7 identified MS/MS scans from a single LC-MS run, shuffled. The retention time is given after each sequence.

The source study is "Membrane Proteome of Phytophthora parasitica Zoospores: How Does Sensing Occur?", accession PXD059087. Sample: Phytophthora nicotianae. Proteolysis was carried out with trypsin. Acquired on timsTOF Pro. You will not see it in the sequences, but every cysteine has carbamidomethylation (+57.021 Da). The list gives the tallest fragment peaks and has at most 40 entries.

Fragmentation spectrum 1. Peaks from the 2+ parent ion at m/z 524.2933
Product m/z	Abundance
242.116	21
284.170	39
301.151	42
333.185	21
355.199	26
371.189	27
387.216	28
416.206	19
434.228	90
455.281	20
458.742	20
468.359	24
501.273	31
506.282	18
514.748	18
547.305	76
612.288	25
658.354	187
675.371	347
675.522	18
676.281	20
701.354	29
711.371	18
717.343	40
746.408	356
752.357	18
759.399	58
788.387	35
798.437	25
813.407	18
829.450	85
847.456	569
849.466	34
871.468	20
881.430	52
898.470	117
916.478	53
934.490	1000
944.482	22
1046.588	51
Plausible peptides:
* ISTAQLTDAK: 99%
Marked peaks: 934.490 y9 | 847.456 y8 | 746.408 y7 | 675.371 y6 | 434.228 y4 | 829.450 y8-H2O | 916.478 y9-H2O | 301.151 internal-TAQ | 501.273 b5 | 355.199 b4-H2O | 458.742 y9-H2O++ | 813.407 b8-NH3
Recorded at 13.5 min

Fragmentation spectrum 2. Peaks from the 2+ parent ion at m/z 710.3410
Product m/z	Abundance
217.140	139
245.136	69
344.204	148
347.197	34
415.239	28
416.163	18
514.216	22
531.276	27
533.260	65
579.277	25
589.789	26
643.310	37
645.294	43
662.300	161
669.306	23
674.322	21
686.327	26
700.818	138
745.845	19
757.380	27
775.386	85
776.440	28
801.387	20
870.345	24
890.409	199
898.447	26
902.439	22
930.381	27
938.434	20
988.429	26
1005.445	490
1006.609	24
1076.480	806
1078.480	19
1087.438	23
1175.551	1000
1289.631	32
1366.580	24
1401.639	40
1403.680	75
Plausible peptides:
* MIVADDLEDAAEK: 99%
Marked peaks: 1175.551 y11 | 1076.480 y10 | 1005.445 y9 | 890.409 y8 | 662.300 y6 | 344.204 b3 | 217.140 a2 | 775.386 y7 | 245.136 b2 | 533.260 y5 | 645.294 b6 | 347.197 y3 | 415.239 b4 | 757.380 y7-H2O | 988.429 y9-NH3 | 579.277 y11-H2O++
Recorded at 27.1 min

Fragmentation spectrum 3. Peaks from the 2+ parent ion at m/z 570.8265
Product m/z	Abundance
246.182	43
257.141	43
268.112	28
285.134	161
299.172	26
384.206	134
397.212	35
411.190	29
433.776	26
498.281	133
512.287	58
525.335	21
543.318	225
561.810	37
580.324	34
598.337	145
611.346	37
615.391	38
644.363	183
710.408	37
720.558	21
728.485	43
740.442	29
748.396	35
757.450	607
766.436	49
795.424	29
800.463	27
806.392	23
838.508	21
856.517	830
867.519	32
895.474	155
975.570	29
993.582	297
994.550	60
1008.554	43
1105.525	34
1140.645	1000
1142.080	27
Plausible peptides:
* FHVLTPAEVK: 99%
Marked peaks: 1140.645 precursor | 856.517 y8 | 757.450 y7 | 993.582 y9 | 543.318 y5 | 644.363 y6 | 285.134 b2 | 895.474 b8 | 598.337 b5 | 384.206 b3 | 994.550 b9 | 766.436 b7 | 257.141 a2 | 246.182 y2 | 397.212 internal-PAEV | 580.324 b5-H2O | 975.570 y9-H2O | 838.508 y8-H2O
Recorded at 18.7 min

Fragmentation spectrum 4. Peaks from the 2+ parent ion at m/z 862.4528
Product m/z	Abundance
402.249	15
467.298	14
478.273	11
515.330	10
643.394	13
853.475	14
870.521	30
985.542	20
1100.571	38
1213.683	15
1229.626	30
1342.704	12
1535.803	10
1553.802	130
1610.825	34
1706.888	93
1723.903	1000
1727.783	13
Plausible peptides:
* LGPNLEDDGGLQILNR: 99%
Marked peaks: 1723.903 precursor | 1553.802 y14 | 1100.571 y10 | 1610.825 y15 | 870.521 y8 | 1229.626 y11 | 985.542 y9 | 402.249 y3 | 643.394 y5 | 1342.704 y12 | 478.273 b5-NH3 | 1535.803 y14-H2O | 515.330 y4
Recorded at 33.0 min

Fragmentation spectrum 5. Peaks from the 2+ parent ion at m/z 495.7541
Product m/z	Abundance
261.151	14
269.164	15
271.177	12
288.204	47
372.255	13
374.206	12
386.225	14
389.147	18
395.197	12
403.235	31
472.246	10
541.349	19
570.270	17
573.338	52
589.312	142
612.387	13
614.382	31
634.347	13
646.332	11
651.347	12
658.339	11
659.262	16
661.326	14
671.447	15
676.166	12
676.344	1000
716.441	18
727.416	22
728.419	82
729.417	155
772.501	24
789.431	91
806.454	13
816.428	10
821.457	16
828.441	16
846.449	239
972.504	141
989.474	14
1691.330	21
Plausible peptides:
* GSGISWDLR: 99%
Marked peaks: 676.344 y5 | 846.449 y7 | 589.312 y4 | 789.431 y6 | 288.204 y2 | 403.235 y3 | 389.147 internal-SWD | 570.270 b6-H2O | 828.441 y7-H2O | 271.177 y2-NH3 | 658.339 y5-H2O
Recorded at 26.0 min

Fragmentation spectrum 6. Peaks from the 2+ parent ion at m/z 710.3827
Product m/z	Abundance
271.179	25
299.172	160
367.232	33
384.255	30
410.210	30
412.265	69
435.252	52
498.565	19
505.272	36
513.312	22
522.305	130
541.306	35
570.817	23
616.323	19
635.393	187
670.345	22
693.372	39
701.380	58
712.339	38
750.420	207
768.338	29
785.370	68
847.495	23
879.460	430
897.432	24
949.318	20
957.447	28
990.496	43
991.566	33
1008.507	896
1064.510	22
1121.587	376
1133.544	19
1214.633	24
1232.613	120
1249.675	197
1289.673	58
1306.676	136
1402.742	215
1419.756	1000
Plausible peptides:
* LGQIEEDLSFLR: 99%
Marked peaks: 1419.756 precursor | 1008.507 y8 | 879.460 y7 | 1121.587 y9 | 750.420 y6 | 1249.675 y10 | 635.393 y5 | 299.172 b3 | 1306.676 y11 | 522.305 y4 | 1232.613 y10-NH3 | 412.265 b4 | 785.370 b7 | 701.380 precursor-H2O++ | 990.496 y8-H2O | 505.272 y4-NH3 | 541.306 b5 | 768.338 b7-NH3 | 271.179 a3 | 670.345 b6 | 616.323 y10-H2O++
Recorded at 34.8 min

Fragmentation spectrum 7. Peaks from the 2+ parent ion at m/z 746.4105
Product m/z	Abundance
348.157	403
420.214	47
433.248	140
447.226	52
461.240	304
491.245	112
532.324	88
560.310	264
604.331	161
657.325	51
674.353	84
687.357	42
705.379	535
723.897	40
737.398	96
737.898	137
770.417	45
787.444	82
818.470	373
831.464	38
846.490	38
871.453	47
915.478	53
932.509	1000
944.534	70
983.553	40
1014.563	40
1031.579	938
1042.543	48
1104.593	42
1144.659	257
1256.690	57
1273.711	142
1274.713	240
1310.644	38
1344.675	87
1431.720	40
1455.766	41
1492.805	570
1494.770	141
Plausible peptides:
* FAEIVNLTLASGEK: 99%
Marked peaks: 932.509 y9 | 1031.579 y10 | 705.379 y7 | 348.157 b3 | 818.470 y8 | 461.240 b4 | 560.310 b5 | 1144.659 y11 | 604.331 y6 | 1273.711 y12 | 433.248 a4 | 737.898 precursor-NH3++ | 491.245 y5 | 737.398 precursor-H2O++ | 674.353 b6 | 787.444 b7 | 1256.690 y12-NH3 | 915.478 y9-NH3 | 657.325 b6-NH3 | 871.453 b8-NH3 | 420.214 y4 | 770.417 b7-NH3 | 1014.563 y10-NH3 | 983.553 b9-H2O
Recorded at 33.0 min